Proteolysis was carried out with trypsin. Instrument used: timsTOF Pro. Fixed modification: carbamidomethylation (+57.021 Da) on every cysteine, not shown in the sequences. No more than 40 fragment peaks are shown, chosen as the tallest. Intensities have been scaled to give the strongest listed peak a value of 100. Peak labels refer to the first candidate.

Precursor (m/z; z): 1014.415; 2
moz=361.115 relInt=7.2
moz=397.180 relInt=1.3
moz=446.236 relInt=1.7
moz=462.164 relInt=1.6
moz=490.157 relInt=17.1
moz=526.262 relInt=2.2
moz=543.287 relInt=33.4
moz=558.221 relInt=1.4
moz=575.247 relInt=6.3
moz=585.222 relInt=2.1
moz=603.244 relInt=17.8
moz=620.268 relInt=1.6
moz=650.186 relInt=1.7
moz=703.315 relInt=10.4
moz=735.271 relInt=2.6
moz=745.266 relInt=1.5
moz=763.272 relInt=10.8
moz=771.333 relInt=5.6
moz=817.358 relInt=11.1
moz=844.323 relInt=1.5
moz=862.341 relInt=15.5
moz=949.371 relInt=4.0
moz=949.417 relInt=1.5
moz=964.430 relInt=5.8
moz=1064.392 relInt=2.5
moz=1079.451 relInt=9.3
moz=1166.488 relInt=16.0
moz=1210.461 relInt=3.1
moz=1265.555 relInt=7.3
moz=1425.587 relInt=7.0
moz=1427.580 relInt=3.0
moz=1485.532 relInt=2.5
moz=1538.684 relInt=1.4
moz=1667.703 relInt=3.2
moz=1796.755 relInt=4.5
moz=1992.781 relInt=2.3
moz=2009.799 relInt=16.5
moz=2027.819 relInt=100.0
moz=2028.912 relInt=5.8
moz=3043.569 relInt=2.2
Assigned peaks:
y4: 446.236
y5 +P: 543.287
y6 +C: 703.315
y7 +N: 817.358
y8 +F: 964.430
y9 +D: 1079.451
y10 +S: 1166.488
y11 +V: 1265.555
y12 +C: 1425.587
y13 +L: 1538.684
y14 +E: 1667.703
y15 +E: 1796.755
b3 +CAE: 361.115
b4 +E: 490.157
b5 +L: 603.244
b6 +C: 763.272
b7 +V: 862.341
b8 +S: 949.371
b9 +D: 1064.392
b12 +FNC: 1485.532
y5-17: 526.262
b6-18: 745.266
b7-18: 844.323
a4: 462.164
a5: 575.247
parent: 2027.819
internal PGNQ: 397.180
Leading candidate: CAEELCVSDFNCPGNQK, probability 99%
Modified residues: only the fixed ones; Calculated mass: 2026.8183 Da; Bond coverage: 12 of 16; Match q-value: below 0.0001; Protein: Perlwapin isoform X2 (LOC113077914, A0A6P6NBT0); Protein positions: 191-207; Residues the ladder does not order: C1-A2, G14-K17